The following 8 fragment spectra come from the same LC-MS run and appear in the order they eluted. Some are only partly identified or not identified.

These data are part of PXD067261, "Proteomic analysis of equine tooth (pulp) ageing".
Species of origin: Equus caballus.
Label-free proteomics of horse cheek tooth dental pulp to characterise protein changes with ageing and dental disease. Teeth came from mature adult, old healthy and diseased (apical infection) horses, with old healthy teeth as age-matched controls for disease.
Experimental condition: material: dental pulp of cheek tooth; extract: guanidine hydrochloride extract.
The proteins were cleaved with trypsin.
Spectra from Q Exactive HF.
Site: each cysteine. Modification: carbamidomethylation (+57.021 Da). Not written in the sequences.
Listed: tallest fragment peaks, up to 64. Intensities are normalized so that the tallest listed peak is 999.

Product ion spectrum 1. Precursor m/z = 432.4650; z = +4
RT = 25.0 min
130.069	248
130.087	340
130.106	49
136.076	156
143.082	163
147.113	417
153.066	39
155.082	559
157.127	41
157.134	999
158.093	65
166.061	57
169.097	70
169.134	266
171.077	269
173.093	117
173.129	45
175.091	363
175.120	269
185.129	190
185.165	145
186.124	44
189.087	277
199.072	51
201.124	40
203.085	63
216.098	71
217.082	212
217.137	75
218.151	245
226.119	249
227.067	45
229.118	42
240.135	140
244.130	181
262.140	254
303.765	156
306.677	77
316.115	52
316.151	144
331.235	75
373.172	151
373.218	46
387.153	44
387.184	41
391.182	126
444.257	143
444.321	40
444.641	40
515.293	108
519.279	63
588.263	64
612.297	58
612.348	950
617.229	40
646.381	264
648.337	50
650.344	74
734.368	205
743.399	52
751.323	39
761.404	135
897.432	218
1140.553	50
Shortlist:
1. ALMAAEDKYSQKEDK (0.99)
Error: +3.8 ppm; Cleavages seen: 8 of 14; Source protein: Tropomyosin 1 (TPM1, A0A3Q2GX84); Species: Equus caballus; Residues whose order the peaks leave open: A1-L2, M3-E6, D7-K8, S10-Q11
Marked peaks:
130.069	248 none
130.087	340 y1-NH3
130.106	49 none
136.076	156 Y immonium
143.082	163 none
147.113	417 y1
153.066	39 none
155.082	559 none
157.127	41 none
157.134	999 a2
158.093	65 none
166.061	57 none
169.097	70 none
169.134	266 none
171.077	269 none
173.093	117 none
173.129	45 none
175.091	363 none
175.120	269 none
185.129	190 b2
185.165	145 none
186.124	44 none
189.087	277 none
199.072	51 none
201.124	40 none
203.085	63 none
216.098	71 none
217.082	212 none
217.137	75 none
218.151	245 none
226.119	249 none
227.067	45 none
229.118	42 none
240.135	140 none
244.130	181 y2-H2O
262.140	254 y2
303.765	156 none
306.677	77 none
316.115	52 internal AED
316.151	144 none
331.235	75 none
373.172	151 y3-H2O
373.218	46 none
387.153	44 internal AAED
387.184	41 none
391.182	126 y3
444.257	143 none
444.321	40 none
444.641	40 none
515.293	108 none
519.279	63 y4
588.263	64 none
612.297	58 none
612.348	950 none
617.229	40 none
646.381	264 none
648.337	50 none
650.344	74 none
734.368	205 y6
743.399	52 none
751.323	39 none
761.404	135 none
897.432	218 y7
1140.553	50 y9
Likely also present: GPVPAAPTR [z=2] - b2 155.082, y1 175.120, y3 373.218, y4 444.257, y5 515.293, y6 612.348

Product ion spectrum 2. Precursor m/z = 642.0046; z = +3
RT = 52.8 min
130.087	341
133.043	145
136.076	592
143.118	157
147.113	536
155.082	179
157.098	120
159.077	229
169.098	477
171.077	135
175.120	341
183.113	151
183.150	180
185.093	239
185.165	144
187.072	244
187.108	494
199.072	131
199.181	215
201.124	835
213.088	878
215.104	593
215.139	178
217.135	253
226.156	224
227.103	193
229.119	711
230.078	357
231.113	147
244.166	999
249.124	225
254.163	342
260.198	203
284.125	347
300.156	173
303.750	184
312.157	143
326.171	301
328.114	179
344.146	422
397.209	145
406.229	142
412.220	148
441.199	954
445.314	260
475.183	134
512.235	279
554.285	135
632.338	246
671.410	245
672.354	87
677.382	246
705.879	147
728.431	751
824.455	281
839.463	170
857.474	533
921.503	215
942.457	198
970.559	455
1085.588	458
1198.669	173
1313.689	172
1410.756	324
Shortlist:
1. VDIDAPDLDIEGPEGKLK (0.99)
Error: +4.3 ppm; Cleavages seen: 12 of 17; Source protein: AHNAK nucleoprotein (AHNAK, A0A3Q2HJF2); Species: Equus caballus; Residues whose order the peaks leave open: V1-D2, I3-A5, P13-E14, G15-K16
Marked peaks:
130.087	341 y1-NH3
133.043	145 none
136.076	592 none
143.118	157 none
147.113	536 y1
155.082	179 none
157.098	120 none
159.077	229 none
169.098	477 none
171.077	135 none
175.120	341 none
183.113	151 none
183.150	180 none
185.093	239 none
185.165	144 none
187.072	244 none
187.108	494 a2
199.072	131 none
199.181	215 none
201.124	835 none
213.088	878 none
215.104	593 b2
215.139	178 none
217.135	253 none
226.156	224 none
227.103	193 none
229.119	711 none
230.078	357 none
231.113	147 none
244.166	999 none
249.124	225 none
254.163	342 none
260.198	203 y2
284.125	347 internal DAP
300.156	173 internal IDA
303.750	184 none
312.157	143 none
326.171	301 internal PDL
328.114	179 none
344.146	422 internal DID
397.209	145 internal IDAP
406.229	142 none
412.220	148 internal PEGK
441.199	954 internal PDLD
445.314	260 y4
475.183	134 none
512.235	279 none
554.285	135 internal PDLDI
632.338	246 none
671.410	245 y6
672.354	87 none
677.382	246 none
705.879	147 y13++
728.431	751 y7
824.455	281 none
839.463	170 y8-H2O
857.474	533 y8
921.503	215 none
942.457	198 none
970.559	455 y9
1085.588	458 y10
1198.669	173 y11
1313.689	172 y12
1410.756	324 y13

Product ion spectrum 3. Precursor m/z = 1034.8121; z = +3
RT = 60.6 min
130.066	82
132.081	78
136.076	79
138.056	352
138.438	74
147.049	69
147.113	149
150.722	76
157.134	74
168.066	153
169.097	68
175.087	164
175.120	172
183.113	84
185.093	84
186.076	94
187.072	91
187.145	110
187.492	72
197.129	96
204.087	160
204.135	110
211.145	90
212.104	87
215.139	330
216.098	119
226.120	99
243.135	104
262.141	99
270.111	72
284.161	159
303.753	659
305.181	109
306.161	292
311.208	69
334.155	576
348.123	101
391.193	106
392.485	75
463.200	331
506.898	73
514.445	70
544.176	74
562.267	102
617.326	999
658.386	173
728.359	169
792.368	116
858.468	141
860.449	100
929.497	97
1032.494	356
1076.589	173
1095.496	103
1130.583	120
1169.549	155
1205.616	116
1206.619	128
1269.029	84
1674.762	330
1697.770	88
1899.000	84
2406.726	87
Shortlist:
1. FWEVISDEHGIDPTGSYHGDSDLQLER (0.90)
Error: +4.6 ppm; Cleavages seen: 9 of 26; Residues whose order the peaks leave open: F1-W2, I5-D12, P13-Y17, G19-D20, S21-D22, L23-E26
Marked peaks:
130.066	82 none
132.081	78 none
136.076	79 Y immonium
138.056	352 none
138.438	74 none
147.049	69 none
147.113	149 none
150.722	76 none
157.134	74 none
168.066	153 none
169.097	68 none
175.087	164 none
175.120	172 y1
183.113	84 none
185.093	84 none
186.076	94 none
187.072	91 none
187.145	110 none
187.492	72 none
197.129	96 none
204.087	160 none
204.135	110 none
211.145	90 none
212.104	87 none
215.139	330 none
216.098	119 none
226.120	99 none
243.135	104 none
262.141	99 none
270.111	72 none
284.161	159 none
303.753	659 none
305.181	109 none
306.161	292 a2
311.208	69 none
334.155	576 b2
348.123	101 none
391.193	106 none
392.485	75 none
463.200	331 b3
506.898	73 none
514.445	70 none
544.176	74 none
562.267	102 b4
617.326	999 none
658.386	173 y5
728.359	169 none
792.368	116 none
858.468	141 none
860.449	100 y7
929.497	97 none
1032.494	356 y9
1076.589	173 none
1095.496	103 none
1130.583	120 none
1169.549	155 y10
1205.616	116 none
1206.619	128 none
1269.029	84 none
1674.762	330 y15
1697.770	88 none
1899.000	84 none
2406.726	87 none

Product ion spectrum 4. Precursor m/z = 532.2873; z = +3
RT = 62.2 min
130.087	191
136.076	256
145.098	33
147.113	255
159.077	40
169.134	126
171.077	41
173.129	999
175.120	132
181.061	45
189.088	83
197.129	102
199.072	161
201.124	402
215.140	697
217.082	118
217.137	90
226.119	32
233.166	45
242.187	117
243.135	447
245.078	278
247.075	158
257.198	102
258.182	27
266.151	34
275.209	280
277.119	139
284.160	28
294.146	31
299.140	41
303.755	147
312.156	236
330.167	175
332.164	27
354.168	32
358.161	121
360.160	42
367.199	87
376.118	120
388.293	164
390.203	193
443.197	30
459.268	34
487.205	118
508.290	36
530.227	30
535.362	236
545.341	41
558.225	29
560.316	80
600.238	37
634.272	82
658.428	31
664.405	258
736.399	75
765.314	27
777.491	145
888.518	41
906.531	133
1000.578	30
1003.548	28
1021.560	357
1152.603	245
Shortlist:
1. IESLMDEIEFLKK (0.99)
Error: +4.8 ppm; Cleavages seen: 11 of 12; Source protein: Peripherin (PRPH, F7DQ79); Species: Equus caballus; Residues whose order the peaks leave open: I1-E2
Marked peaks:
130.087	191 y1-NH3
136.076	256 none
145.098	33 none
147.113	255 y1
159.077	40 none
169.134	126 none
171.077	41 none
173.129	999 internal SL-CO
175.120	132 none
181.061	45 none
189.088	83 internal ES-CO
197.129	102 none
199.072	161 internal ES-H2O
201.124	402 internal SL
215.140	697 a2
217.082	118 internal ES
217.137	90 none
226.119	32 none
233.166	45 none
242.187	117 internal LK
243.135	447 b2
245.078	278 internal DE
247.075	158 internal MD
257.198	102 y2-H2O
258.182	27 y2-NH3
266.151	34 none
275.209	280 y2
277.119	139 internal EF
284.160	28 none
294.146	31 none
299.140	41 none
303.755	147 none
312.156	236 b3-H2O
330.167	175 b3
332.164	27 internal SLM
354.168	32 none
358.161	121 internal DEI
360.160	42 internal LMD
367.199	87 none
376.118	120 internal MDE
388.293	164 y3
390.203	193 internal IEF
443.197	30 none
459.268	34 none
487.205	118 internal DEIE
508.290	36 none
530.227	30 none
535.362	236 y4
545.341	41 none
558.225	29 none
560.316	80 none
600.238	37 none
634.272	82 none
658.428	31 none
664.405	258 y5
736.399	75 none
765.314	27 none
777.491	145 y6
888.518	41 y7-H2O
906.531	133 y7
1000.578	30 none
1003.548	28 y8-H2O
1021.560	357 y8
1152.603	245 y9

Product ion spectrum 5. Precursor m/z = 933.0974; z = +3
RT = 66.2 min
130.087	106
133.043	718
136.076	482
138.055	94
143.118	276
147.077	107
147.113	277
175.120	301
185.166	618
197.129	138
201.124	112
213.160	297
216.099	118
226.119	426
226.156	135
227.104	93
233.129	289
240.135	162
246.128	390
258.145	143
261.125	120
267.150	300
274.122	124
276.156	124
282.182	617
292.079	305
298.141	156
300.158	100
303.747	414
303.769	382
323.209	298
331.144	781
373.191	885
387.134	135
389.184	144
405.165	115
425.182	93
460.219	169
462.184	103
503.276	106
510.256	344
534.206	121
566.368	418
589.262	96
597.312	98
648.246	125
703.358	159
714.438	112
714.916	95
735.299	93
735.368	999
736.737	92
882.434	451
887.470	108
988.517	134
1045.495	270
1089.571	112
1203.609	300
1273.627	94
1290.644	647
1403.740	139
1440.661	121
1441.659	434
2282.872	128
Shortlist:
1. IVCLPECFNSPYGTNYFPQYAEK (0.90)
Error: +5.0 ppm; Cleavages seen: 8 of 22; Source protein: Omega-amidase NIT2 (NIT2, A0A9L0TJV1); Species: Equus caballus; Residues whose order the peaks leave open: I1-V2, L4-N15, P18-Q19, Y20-A21
Marked peaks:
130.087	106 y1-NH3
133.043	718 C(cam) immonium
136.076	482 Y immonium
138.055	94 none
143.118	276 none
147.077	107 none
147.113	277 y1
175.120	301 none
185.166	618 a2
197.129	138 none
201.124	112 none
213.160	297 b2
216.099	118 none
226.119	426 none
226.156	135 none
227.104	93 none
233.129	289 none
240.135	162 none
246.128	390 none
258.145	143 y2-H2O
261.125	120 none
267.150	300 none
274.122	124 none
276.156	124 y2
282.182	617 none
292.079	305 none
298.141	156 none
300.158	100 none
303.747	414 none
303.769	382 none
323.209	298 none
331.144	781 none
373.191	885 b3
387.134	135 internal PEC
389.184	144 internal PQY
405.165	115 none
425.182	93 internal NYF
460.219	169 internal PQYA
462.184	103 none
503.276	106 none
510.256	344 y4
534.206	121 internal PECF
566.368	418 none
589.262	96 internal PQYAE
597.312	98 none
648.246	125 internal PECFN
703.358	159 none
714.438	112 none
714.916	95 none
735.299	93 none
735.368	999 y6
736.737	92 none
882.434	451 y7
887.470	108 none
988.517	134 none
1045.495	270 y8
1089.571	112 none
1203.609	300 none
1273.627	94 none
1290.644	647 none
1403.740	139 none
1440.661	121 none
1441.659	434 none
2282.872	128 none

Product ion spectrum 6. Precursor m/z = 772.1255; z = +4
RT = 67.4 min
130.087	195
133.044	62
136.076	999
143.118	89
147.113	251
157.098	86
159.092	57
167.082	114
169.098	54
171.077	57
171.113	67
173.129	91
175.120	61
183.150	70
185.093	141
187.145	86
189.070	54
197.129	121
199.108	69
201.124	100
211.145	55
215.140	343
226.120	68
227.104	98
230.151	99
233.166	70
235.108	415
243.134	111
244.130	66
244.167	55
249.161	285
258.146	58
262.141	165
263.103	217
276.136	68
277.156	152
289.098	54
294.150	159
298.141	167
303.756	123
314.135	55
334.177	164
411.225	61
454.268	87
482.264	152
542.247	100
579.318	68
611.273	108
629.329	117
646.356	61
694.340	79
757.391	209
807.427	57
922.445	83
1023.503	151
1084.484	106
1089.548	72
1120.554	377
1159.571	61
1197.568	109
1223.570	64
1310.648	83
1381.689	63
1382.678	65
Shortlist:
1. APEALFQPSFLGMESSGIHETTFNSIM(ox)K (0.90)
Error: +5.1 ppm; Cleavages seen: 8 of 27; Residues whose order the peaks leave open: A1-P2, A4-L5, P8-I18, H19-I26
Marked peaks:
130.087	195 y1-NH3
133.044	62 none
136.076	999 none
143.118	89 none
147.113	251 y1
157.098	86 none
159.092	57 none
167.082	114 none
169.098	54 b2
171.077	57 none
171.113	67 none
173.129	91 none
175.120	61 none
183.150	70 none
185.093	141 none
187.145	86 none
189.070	54 none
197.129	121 none
199.108	69 none
201.124	100 none
211.145	55 none
215.140	343 none
226.120	68 none
227.104	98 none
230.151	99 y2-CH4SO
233.166	70 none
235.108	415 none
243.134	111 none
244.130	66 none
244.167	55 none
249.161	285 none
258.146	58 none
262.141	165 none
263.103	217 none
276.136	68 y2-H2O
277.156	152 none
289.098	54 none
294.150	159 y2
298.141	167 b3
303.756	123 none
314.135	55 none
334.177	164 none
411.225	61 none
454.268	87 a5
482.264	152 b5
542.247	100 none
579.318	68 none
611.273	108 none
629.329	117 b6
646.356	61 none
694.340	79 none
757.391	209 b7
807.427	57 none
922.445	83 none
1023.503	151 none
1084.484	106 none
1089.548	72 none
1120.554	377 none
1159.571	61 y10-CH4SO
1197.568	109 none
1223.570	64 y10
1310.648	83 none
1381.689	63 none
1382.678	65 none

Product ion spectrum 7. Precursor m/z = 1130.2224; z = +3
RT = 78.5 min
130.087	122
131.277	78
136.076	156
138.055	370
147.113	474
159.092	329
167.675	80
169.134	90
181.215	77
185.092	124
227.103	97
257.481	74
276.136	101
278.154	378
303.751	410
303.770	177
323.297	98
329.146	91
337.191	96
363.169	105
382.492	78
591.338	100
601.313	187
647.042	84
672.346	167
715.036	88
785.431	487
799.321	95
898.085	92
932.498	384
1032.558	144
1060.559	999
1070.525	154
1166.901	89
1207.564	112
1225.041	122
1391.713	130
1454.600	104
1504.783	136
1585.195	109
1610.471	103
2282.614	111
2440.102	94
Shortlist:
1. FRAPEALFQPSFLGM(ox)ESSGIHETTFNSIMK (0.90)
Error: +5.5 ppm; Cleavages seen: 11 of 29; Residues whose order the peaks leave open: F1-E5, P10-F12, G14-I20, E22-I28
Marked peaks:
130.087	122 y1-NH3
131.277	78 none
136.076	156 none
138.055	370 none
147.113	474 y1
159.092	329 none
167.675	80 none
169.134	90 none
181.215	77 none
185.092	124 internal PS
227.103	97 internal PE
257.481	74 none
276.136	101 internal FQ
278.154	378 y2
303.751	410 none
303.770	177 none
323.297	98 none
329.146	91 none
337.191	96 none
363.169	105 internal TFN
382.492	78 none
591.338	100 none
601.313	187 b5
647.042	84 none
672.346	167 b6
715.036	88 none
785.431	487 b7
799.321	95 none
898.085	92 none
932.498	384 b8
1032.558	144 a9
1060.559	999 b9
1070.525	154 y9
1166.901	89 none
1207.564	112 y10
1225.041	122 none
1391.713	130 b12
1454.600	104 none
1504.783	136 b13
1585.195	109 none
1610.471	103 none
2282.614	111 none
2440.102	94 y22-NH3

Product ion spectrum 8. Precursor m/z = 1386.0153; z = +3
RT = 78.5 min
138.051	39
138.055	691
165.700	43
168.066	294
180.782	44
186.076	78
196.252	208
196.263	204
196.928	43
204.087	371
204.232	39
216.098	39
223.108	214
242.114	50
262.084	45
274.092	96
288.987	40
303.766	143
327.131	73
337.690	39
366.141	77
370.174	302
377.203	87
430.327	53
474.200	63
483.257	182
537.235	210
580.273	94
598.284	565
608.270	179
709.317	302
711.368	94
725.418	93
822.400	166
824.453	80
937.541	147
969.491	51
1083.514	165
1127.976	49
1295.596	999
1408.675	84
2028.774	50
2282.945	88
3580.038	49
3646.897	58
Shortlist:
1. SYPGSQLDILIDQGKEDQFLSDGQLLPDNFITACTEK (0.60)
Marked peaks:
138.051	39 none
138.055	691 none
165.700	43 none
168.066	294 none
180.782	44 none
186.076	78 none
196.252	208 none
196.263	204 none
196.928	43 none
204.087	371 none
204.232	39 none
216.098	39 none
223.108	214 a2
242.114	50 internal PGS
262.084	45 none
274.092	96 none
288.987	40 none
303.766	143 none
327.131	73 internal PDN
337.690	39 none
366.141	77 none
370.174	302 internal PGSQ
377.203	87 y3
430.327	53 none
474.200	63 b5-H2O
483.257	182 internal PGSQL
537.235	210 y4
580.273	94 none
598.284	565 internal PGSQLD
608.270	179 y5
709.317	302 y6
711.368	94 none
725.418	93 none
822.400	166 y7
824.453	80 none
937.541	147 none
969.491	51 none
1083.514	165 y9
1127.976	49 none
1295.596	999 y11
1408.675	84 y12
2028.774	50 none
2282.945	88 none
3580.038	49 none
3646.897	58 none